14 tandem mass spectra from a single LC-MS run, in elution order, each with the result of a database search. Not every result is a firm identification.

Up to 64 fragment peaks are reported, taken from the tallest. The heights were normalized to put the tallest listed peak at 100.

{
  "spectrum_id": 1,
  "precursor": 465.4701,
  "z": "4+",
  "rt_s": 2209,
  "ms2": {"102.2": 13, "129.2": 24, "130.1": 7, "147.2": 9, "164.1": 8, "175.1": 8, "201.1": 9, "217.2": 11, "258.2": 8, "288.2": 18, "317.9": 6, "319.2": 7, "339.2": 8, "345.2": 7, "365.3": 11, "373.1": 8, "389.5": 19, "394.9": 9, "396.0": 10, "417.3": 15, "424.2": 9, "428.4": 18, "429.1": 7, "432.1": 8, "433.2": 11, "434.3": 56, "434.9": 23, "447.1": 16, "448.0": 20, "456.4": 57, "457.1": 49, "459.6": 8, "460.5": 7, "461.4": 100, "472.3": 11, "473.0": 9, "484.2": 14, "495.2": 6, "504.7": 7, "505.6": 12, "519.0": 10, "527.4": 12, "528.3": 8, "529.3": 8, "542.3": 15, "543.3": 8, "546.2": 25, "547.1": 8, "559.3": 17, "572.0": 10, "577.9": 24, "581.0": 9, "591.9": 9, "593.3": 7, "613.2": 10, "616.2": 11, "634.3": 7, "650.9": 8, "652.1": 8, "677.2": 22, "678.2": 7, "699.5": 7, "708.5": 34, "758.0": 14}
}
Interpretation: KSEVN(deam)DKNHEMEEIR
Assignment confidence: fairly high, 95%
Calculated monoisotopic mass: 1857.8527 Da
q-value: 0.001
Stretches of unproven order: K1-E3, K7-N8
Peaks accounted for:
- y1, 175.1
- y2, 288.2
- y3, 417.3
- y4, 546.2
- y5, 677.2
- y5++, 339.2
- y7++, 472.3
- y9++, 593.3
- y10++, 650.9
- y10+++, 434.3
- y11++, 708.5
- y12++, 758.0
- b3, 345.2
- b5, 559.3
- b9++, 527.4
- b10++, 591.9
- y11-H2O++, 699.5
- b5-NH3, 542.3
- y8++ or y4-NH3, 529.3
- b5-NH3 isotope, 543.3
- y4 isotope, 547.1
- y5 isotope, 678.2

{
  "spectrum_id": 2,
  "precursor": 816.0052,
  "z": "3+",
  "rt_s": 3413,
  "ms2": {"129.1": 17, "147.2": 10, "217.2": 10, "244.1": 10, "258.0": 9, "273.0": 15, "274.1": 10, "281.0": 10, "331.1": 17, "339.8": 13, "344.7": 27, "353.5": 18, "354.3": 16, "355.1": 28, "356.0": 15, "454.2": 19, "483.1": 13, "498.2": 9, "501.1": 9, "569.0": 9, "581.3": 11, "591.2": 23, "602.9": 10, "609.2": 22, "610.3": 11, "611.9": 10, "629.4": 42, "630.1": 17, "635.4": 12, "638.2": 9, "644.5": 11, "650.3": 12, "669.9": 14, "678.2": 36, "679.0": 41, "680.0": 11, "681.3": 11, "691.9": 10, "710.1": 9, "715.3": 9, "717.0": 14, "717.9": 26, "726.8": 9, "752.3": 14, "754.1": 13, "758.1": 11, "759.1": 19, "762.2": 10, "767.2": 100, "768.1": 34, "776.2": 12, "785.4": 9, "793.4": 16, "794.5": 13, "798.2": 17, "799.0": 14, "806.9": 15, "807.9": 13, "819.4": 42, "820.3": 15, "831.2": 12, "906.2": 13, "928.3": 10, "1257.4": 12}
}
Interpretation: HEAPSSPISGQPC(cam)GDDQNAS(ph)PSK
Assignment confidence: fairly high, 85%
Could also be: HEAPSSPLSGQPC(cam)GDDQNAS(ph)PSK - very low, 15%
Calculated monoisotopic mass: 2444.9904 Da
Stretches of unproven order: H1-S6, P7-I8, G10-Q11, C13-N18, P21-S22
Peaks accounted for (top candidate):
- y1, 147.2
- y3, 331.1
- y4, 498.2
- y5, 569.0
- y11++, 630.1
- y12++, 678.2
- b6, 609.2
- b8, 819.4
- b9, 906.2
- y1-H2O, 129.1
- y7-H2O, 793.4
- b6-H2O, 591.2
- b6 isotope, 610.3
- b8 isotope, 820.3

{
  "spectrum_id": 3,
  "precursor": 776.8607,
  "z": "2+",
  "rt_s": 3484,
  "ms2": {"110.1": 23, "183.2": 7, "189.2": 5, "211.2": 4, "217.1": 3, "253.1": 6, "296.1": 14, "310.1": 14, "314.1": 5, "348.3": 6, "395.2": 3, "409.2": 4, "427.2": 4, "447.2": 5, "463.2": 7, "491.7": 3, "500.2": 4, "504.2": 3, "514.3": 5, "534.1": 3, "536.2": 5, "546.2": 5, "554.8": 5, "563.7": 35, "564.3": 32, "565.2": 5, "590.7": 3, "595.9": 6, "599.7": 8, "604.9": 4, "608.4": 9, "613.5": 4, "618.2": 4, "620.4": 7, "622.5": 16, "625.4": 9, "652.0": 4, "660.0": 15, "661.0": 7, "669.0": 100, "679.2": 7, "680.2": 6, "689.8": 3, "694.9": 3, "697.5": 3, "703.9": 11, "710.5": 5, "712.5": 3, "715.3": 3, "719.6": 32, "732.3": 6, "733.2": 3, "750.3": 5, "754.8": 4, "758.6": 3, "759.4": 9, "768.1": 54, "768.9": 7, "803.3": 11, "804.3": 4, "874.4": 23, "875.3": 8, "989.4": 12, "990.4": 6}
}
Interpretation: DTPLHDAANNGHYK
Assignment confidence: high, 99%
Calculated monoisotopic mass: 1551.7066 Da
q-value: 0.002
Stretches of unproven order: A8-N9
Peaks accounted for:
- y2, 310.1
- y3, 447.2
- y4, 504.2
- y5, 618.2
- y7, 803.3
- y8, 874.4
- y9, 989.4
- y10++, 563.7
- y12++, 669.0
- y13++, 719.6
- b2, 217.1
- b3, 314.1
- b4, 427.2
- b5, 564.3
- b6, 679.2
- b7, 750.3
- b12++, 622.5
- b13++, 703.9
- y6-NH3, 715.3
- y12-H2O++, 660.0
- b3-H2O, 296.1
- b4-H2O, 409.2
- b5-H2O, 546.2
- a5, 536.2
- p-H2O++, 768.1
- imm(H), 110.1
- b5 isotope, 565.2
- y7 isotope, 804.3
- y8 isotope, 875.3
- y9 isotope, 990.4

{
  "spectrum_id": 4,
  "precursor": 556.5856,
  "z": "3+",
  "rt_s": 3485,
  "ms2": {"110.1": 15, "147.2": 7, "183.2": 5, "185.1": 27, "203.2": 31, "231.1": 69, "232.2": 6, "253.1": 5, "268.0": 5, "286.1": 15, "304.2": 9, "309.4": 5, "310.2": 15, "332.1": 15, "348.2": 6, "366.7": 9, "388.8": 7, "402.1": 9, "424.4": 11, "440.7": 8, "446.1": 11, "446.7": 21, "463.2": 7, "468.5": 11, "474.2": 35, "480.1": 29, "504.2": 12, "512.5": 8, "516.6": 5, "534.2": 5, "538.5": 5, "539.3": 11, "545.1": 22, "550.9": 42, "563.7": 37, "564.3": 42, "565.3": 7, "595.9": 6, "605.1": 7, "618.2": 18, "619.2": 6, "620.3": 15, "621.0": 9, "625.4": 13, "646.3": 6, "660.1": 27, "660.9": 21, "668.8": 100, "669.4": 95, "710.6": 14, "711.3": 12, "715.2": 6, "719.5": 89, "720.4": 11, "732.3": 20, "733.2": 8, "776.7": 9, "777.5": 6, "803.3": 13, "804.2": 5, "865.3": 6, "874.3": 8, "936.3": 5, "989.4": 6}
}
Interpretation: DDTPLHDAANNGHYK
Assignment confidence: high, 99%
Calculated monoisotopic mass: 1666.7336 Da
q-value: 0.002
Stretches of unproven order: G12-H13
Peaks accounted for:
- y1, 147.2
- y2, 310.2
- y4, 504.2
- y5, 618.2
- y6, 732.3
- y6++, 366.7
- y7, 803.3
- y7++, 402.1
- y8, 874.3
- y9, 989.4
- y10++, 563.7
- y11++, 620.3
- y12++, 668.8
- y13++, 719.5
- y13+++, 480.1
- y14++, 776.7
- b2, 231.1
- b3, 332.1
- b8, 865.3
- b9, 936.3
- b9++, 468.5
- y6-NH3, 715.2
- b7-H2O++, 388.8
- b8-H2O++, 424.4
- a2, 203.2
- a3, 304.2
- p-H2O+++, 550.9
- imm(H), 110.1
- y5 isotope, 619.2
- y6 isotope, 733.2
- y7 isotope, 804.2

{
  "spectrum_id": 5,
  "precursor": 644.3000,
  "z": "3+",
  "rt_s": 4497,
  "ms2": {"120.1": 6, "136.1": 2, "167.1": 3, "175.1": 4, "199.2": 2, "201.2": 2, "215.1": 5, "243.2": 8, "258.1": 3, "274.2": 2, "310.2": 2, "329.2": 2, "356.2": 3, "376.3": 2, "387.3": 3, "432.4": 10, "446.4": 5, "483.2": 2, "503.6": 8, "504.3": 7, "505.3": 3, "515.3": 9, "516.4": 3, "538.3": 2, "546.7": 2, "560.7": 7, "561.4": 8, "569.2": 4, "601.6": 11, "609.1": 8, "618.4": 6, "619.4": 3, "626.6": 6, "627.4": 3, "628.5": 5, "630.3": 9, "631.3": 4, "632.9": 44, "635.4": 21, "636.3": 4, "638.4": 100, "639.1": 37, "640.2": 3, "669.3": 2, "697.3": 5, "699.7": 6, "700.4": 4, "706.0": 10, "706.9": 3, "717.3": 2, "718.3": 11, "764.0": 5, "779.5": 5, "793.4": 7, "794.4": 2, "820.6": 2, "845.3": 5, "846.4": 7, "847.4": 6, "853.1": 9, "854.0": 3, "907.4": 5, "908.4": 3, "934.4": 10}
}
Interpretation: EPFFHGH(cam)DNYDQLVR
Assignment confidence: low, 40%
Could also be: EPFFH(cam)GHDNYDQLVR - very low, 20%; EPFFHGHD(cam)NYDQLVR - very low, 10%; something else - very low, 30%
Peaks accounted for (top candidate):
- y1, 175.1
- y2, 274.2
- y3, 387.3
- y4, 515.3
- y5, 630.3
- y6, 793.4
- y7, 907.4
- y11++, 706.0
- y12++, 779.5
- y13++, 853.1
- y14+++, 601.6
- p-H2O+++, 638.4
- p-NH3+++, 639.1
- imm(F), 120.1
- imm(Y), 136.1
- y4 isotope, 516.4
- y5 isotope, 631.3
- y6 isotope, 794.4
- y7 isotope, 908.4

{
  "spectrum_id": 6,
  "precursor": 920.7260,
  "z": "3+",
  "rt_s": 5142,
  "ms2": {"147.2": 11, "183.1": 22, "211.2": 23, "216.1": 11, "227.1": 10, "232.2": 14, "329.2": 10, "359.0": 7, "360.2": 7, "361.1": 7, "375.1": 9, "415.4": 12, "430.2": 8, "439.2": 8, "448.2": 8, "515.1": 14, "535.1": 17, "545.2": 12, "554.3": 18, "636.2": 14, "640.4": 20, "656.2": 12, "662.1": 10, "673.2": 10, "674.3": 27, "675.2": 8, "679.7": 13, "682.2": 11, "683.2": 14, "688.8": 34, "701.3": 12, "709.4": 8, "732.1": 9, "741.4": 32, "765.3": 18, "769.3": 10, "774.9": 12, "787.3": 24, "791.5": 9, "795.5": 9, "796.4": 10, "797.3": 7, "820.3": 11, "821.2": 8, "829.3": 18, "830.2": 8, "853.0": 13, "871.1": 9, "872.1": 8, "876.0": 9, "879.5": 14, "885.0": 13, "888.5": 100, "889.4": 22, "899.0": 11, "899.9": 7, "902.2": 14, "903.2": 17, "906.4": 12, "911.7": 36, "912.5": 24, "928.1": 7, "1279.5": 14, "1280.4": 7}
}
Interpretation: RGTSLM(ox)EDDEEPIVEDVMM(diox)SSEGR
Assignment confidence: low, 50%
Could also be: RGTSLM(ox)EDDEEPIVEDVM(diox)MSSEGR - low, 40%
Peaks accounted for (top candidate):
- y2, 232.2
- y3, 361.1
- y4, 448.2
- y7, 829.3
- y7++, 415.4
- y11++, 636.2
- y13++, 741.4
- y16++, 928.1
- b7, 791.5
- b8, 906.4
- b11, 1279.5
- b11++, 640.4
- b12++, 688.8
- y4-H2O, 430.2
- b8-H2O, 888.5
- b12-H2O++, 679.7
- y7 isotope, 830.2
- b8-H2O isotope, 889.4
- b11 isotope, 1280.4

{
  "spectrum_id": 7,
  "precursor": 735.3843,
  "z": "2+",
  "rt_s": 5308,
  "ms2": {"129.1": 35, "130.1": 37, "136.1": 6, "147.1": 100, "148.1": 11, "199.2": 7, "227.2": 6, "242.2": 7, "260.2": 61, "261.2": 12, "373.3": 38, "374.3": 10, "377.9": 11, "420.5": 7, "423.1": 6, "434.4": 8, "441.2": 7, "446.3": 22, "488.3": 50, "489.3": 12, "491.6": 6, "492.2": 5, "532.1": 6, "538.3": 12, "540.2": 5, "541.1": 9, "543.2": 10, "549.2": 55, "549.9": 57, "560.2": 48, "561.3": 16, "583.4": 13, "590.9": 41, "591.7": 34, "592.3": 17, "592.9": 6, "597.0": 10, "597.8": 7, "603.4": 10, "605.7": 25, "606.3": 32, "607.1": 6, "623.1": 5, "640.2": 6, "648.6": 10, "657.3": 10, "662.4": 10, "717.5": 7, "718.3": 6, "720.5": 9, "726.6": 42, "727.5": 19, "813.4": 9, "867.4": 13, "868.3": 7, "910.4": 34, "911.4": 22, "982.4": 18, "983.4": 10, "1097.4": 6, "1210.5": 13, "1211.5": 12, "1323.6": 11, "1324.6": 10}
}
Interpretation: SSDRNPPIDDLIK
Assignment confidence: high, 99%
Calculated monoisotopic mass: 1468.7522 Da
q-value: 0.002
Stretches of unproven order: none
Peaks accounted for:
- y1, 147.1
- y2, 260.2
- y3, 373.3
- y4, 488.3
- y5, 603.4
- y7, 813.4
- y8, 910.4
- y10++, 590.9
- y11++, 648.6
- b4, 446.3
- b5, 560.2
- b6, 657.3
- b7++, 377.9
- b8, 867.4
- b8++, 434.4
- b9, 982.4
- b9++, 491.6
- b10, 1097.4
- b10++, 549.2
- b11, 1210.5
- b12, 1323.6
- b12++, 662.4
- y1-H2O, 129.1
- y2-H2O, 242.2
- b5-NH3, 543.2
- b6-NH3, 640.2
- a5, 532.1
- p-H2O++, 726.6
- y3 isotope, 374.3
- y4 isotope, 489.3
- b5 isotope, 561.3
- b8 isotope, 868.3
- y8 isotope, 911.4
- b9 isotope, 983.4
- b11 isotope, 1211.5
- b12 isotope, 1324.6

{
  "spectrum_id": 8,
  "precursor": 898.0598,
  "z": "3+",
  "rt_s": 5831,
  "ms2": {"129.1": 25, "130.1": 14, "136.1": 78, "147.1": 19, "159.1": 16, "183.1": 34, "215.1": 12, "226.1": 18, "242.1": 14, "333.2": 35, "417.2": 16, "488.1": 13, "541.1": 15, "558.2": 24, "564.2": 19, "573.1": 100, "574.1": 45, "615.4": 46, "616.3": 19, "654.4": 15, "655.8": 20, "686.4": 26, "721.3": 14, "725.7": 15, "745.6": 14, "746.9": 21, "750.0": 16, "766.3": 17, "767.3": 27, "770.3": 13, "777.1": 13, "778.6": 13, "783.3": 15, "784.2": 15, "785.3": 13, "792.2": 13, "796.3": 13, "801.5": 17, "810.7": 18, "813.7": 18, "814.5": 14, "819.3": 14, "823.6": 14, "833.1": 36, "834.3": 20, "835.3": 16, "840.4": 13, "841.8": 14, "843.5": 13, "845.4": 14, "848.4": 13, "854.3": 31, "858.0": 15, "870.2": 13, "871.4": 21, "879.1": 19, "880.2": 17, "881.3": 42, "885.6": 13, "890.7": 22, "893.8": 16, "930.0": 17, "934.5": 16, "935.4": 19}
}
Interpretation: KMTEEFDEDSGDYPLTM(ox)AGPQWK isolated at M+1
Assignment confidence: high, 99%
Calculated monoisotopic mass: 2690.1516 Da
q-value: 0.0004
Stretches of unproven order: K1-F6, E8-D9, S10-D12, P14-L15, P20-Q21
Peaks accounted for:
- y1, 147.1
- y2, 333.2
- y4, 558.2
- y5, 615.4
- y6, 686.4
- y7++, 417.2
- y8, 934.5
- y10++, 573.1
- y11++, 654.4
- y14++, 784.2
- b6, 766.3
- b7, 881.3
- b16++, 930.0
- y1-H2O, 129.1
- b2-H2O, 242.1
- imm(Y), 136.1
- imm(W), 159.1
- y5 isotope, 616.3

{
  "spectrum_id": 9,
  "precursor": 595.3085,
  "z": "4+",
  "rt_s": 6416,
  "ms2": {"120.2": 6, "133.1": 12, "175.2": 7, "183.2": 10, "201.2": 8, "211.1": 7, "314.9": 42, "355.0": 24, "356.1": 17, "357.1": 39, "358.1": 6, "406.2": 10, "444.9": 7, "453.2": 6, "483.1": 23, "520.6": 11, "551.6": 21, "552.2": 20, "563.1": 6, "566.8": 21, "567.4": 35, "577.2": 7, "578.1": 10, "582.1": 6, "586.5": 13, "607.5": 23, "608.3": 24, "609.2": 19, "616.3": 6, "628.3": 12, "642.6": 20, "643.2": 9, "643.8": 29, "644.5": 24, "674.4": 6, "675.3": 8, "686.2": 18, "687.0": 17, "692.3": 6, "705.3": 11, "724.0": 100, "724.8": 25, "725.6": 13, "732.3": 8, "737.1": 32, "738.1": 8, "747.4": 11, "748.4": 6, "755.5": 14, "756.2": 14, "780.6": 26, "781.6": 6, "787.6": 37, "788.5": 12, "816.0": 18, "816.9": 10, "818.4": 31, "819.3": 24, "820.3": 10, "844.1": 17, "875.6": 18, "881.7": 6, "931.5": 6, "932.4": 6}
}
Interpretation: LPLEYMAIC(cam)ALC(cam)AKDPVKER isolated at M+1
Assignment confidence: high, 99%
Calculated monoisotopic mass: 2376.2004 Da
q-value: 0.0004
Stretches of unproven order: L3-E4, L11-D15, P16-E19
Peaks accounted for:
- y1, 175.2
- y5, 628.3
- y5++, 314.9
- y10++, 608.3
- y10+++, 406.2
- y11++, 643.8
- y12++, 724.0
- y12+++, 483.1
- y13++, 780.6
- y14++, 816.0
- y15++, 881.7
- y16+++, 642.6
- y19+++, 755.5
- b2, 211.1
- b4, 453.2
- b5, 616.3
- b6, 747.4
- b7, 818.4
- b8, 931.5
- b15++, 875.6
- a2, 183.2
- b6 isotope, 748.4

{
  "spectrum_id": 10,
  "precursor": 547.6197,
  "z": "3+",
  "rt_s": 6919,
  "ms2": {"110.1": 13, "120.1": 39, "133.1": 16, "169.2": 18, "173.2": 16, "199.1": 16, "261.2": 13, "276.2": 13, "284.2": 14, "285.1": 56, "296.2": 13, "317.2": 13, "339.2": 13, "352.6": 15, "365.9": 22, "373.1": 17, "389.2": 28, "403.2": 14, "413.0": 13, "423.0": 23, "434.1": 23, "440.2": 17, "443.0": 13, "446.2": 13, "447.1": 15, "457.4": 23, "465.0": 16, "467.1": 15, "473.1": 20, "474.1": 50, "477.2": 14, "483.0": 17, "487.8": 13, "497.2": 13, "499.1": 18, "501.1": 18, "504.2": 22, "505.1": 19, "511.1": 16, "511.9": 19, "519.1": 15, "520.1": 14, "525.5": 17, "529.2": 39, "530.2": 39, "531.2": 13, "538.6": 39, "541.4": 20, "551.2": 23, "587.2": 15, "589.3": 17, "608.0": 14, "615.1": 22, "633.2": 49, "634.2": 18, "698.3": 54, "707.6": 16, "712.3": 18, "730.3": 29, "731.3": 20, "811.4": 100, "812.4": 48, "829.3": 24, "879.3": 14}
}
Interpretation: M(ox)LQEDPVLFQLYK isolated at M+1
Assignment confidence: high, 99%
Calculated monoisotopic mass: 1638.8327 Da
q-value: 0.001
Stretches of unproven order: M1-L2, E4-D5, Q10-K13
Peaks accounted for:
- y4, 551.2
- y4++, 276.2
- y5, 698.3
- y6, 811.4
- y8++, 504.2
- b2, 261.2
- b3, 389.2
- b5, 633.2
- b6, 730.3
- b6++, 365.9
- b7, 829.3
- b6-H2O, 712.3
- p-H2O+++, 541.4
- imm(F), 120.1
- b5 isotope, 634.2
- y6 isotope, 812.4

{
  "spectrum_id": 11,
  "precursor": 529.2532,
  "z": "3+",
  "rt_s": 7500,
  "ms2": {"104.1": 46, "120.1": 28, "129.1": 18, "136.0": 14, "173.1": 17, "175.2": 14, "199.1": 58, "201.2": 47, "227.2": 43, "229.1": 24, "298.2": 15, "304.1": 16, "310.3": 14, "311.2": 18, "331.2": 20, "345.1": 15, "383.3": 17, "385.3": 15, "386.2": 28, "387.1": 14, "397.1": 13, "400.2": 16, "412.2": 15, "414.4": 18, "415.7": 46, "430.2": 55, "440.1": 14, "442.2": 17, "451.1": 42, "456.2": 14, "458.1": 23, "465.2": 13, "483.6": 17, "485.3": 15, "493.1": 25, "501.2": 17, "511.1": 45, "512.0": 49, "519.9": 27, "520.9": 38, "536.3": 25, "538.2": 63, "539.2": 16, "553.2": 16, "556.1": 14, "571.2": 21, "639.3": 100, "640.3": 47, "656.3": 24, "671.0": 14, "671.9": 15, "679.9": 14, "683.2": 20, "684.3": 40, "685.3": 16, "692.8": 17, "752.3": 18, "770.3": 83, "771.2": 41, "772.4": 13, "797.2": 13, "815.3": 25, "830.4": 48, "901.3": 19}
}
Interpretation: LLGDGDLMMTSFER isolated at M+1
Assignment confidence: high, 99%
Calculated monoisotopic mass: 1583.7324 Da
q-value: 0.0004
Stretches of unproven order: G3-G5, S11-F12
Peaks accounted for:
- y1, 175.2
- y2, 304.1
- y4, 538.2
- y5, 639.3
- y6, 770.3
- y7, 901.3
- y12++, 679.9
- b2, 227.2
- b5, 456.2
- b6, 571.2
- b7, 684.3
- y6-H2O, 752.3
- a2, 199.1
- y7++ or y3, 451.1
- imm(M), 104.1
- imm(F), 120.1
- y4 isotope, 539.2
- y5 isotope, 640.3
- b7 isotope, 685.3
- y6 isotope, 771.2

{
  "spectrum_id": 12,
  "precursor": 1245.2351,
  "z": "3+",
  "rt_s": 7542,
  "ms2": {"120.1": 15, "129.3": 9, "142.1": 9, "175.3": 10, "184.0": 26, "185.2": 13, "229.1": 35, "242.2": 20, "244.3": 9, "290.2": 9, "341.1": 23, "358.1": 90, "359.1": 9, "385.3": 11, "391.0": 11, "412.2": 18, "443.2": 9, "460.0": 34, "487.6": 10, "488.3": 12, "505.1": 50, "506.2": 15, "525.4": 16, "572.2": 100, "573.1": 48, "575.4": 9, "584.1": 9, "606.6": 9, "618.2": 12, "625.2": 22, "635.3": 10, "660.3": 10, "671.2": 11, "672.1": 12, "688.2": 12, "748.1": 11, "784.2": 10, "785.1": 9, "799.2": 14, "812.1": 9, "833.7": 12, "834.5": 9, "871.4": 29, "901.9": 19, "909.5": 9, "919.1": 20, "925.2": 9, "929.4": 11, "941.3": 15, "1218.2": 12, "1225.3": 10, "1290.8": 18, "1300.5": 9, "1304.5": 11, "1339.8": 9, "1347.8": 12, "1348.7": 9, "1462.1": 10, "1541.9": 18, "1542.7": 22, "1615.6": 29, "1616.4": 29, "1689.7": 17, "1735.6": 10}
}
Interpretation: (cam)-GNEFFC(cam)EVDEDYIQDKFNLTGLNEQVPHYR
Assignment confidence: low, 40%
Could also be: something else - low, 60%
Peaks accounted for:
- y4, 572.2
- y5, 671.2
- y6, 799.2
- y22++, 1347.8
- y24++, 1462.1
- y25++, 1541.9
- y26++, 1615.6
- b2, 229.1
- b3, 358.1
- b4, 505.1
- b7, 941.3
- b3-NH3, 341.1
- b5-NH3, 635.3
- b28-H2O++, 1689.7
- imm(F), 120.1
- b3 isotope, 359.1
- b4 isotope, 506.2
- y4 isotope, 573.1

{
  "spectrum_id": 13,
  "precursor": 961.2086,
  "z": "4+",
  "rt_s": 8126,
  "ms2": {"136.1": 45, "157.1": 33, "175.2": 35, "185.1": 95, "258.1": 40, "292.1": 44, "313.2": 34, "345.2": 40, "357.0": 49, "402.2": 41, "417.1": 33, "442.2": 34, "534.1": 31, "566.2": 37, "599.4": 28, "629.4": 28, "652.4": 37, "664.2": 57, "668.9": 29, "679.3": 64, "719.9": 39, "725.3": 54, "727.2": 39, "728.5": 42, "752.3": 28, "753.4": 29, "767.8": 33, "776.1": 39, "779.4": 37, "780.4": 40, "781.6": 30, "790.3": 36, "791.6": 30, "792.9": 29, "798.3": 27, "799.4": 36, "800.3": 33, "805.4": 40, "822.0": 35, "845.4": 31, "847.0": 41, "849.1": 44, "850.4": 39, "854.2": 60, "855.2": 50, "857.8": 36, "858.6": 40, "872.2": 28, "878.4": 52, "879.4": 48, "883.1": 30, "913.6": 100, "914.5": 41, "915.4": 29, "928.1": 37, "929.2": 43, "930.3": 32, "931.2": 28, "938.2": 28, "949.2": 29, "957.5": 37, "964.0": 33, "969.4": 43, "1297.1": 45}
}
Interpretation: LAQEPC(cam)YHEIITLEQYQLC(cam)ALAINDEC(cam)YQVR isolated at M+1
Assignment confidence: fairly high, 85%
Could also be: something else - very low, 15%
Calculated monoisotopic mass: 3839.7957 Da
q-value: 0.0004
Stretches of unproven order: L1-A2, P5-T12, L13-Q15, Y16-N24, D25-E26, C27-Y28, Q29-V30
Peaks accounted for:
- y1, 175.2
- y3, 402.2
- y5, 725.3
- y7, 969.4
- b2, 185.1
- b3, 313.2
- b4, 442.2
- b12++, 728.5
- b15++, 913.6
- b11-H2O++, 668.9
- y1-H2O or a2, 157.1
- imm(Y), 136.1

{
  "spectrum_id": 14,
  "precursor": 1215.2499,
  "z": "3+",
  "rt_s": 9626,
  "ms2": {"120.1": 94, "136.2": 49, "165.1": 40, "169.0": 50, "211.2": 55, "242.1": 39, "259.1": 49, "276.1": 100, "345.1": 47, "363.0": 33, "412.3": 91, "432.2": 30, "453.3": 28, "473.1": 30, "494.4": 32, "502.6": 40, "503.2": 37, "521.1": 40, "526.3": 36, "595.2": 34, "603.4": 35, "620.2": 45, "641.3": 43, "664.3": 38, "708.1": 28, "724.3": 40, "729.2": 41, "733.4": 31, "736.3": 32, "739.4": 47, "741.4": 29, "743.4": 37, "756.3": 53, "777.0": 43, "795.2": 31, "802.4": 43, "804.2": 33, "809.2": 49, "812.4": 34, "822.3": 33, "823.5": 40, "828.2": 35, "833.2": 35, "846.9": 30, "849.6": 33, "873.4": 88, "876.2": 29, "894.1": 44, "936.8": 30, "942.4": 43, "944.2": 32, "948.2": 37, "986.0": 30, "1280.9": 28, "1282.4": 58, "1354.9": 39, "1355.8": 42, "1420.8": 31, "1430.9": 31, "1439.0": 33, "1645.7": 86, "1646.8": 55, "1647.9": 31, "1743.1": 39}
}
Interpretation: FQSSAVMALQEAC(cam)EAYLVGLFEDTNLC(cam)AIH(cam)AK
Assignment confidence: very low, 35%
Could also be: FQSSAVMALQEAC(cam)EAYLVGLFEDTNLC(cam)AIHAK(cam) - very low, 5%; something else - low, 60%
Peaks accounted for (top candidate):
- y3, 412.3
- y6, 756.3
- y14, 1645.7
- y14++, 823.5
- y19+++, 741.4
- y23++, 1354.9
- b2, 276.1
- b3, 363.0
- b5, 521.1
- b8, 822.3
- b16++, 894.1
- b23++, 1280.9
- b3-H2O, 345.1
- b4-H2O, 432.2
- b6 or y16+++, 620.2
- imm(F), 120.1
- imm(Y), 136.2
- y14 isotope, 1646.8

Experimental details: Material from Mus musculus was analysed. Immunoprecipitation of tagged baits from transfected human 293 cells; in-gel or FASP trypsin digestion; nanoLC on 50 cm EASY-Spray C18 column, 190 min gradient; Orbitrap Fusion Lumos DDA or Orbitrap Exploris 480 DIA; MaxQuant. Conditions of this sample: material: cells; treatment: bait: wild-type EGFP-ANKRD11. Proteins were cut into peptides with trypsin. How were the ions fragmented? By HCD. Fragments were measured at unit resolution, so match them within 0.5 m/z.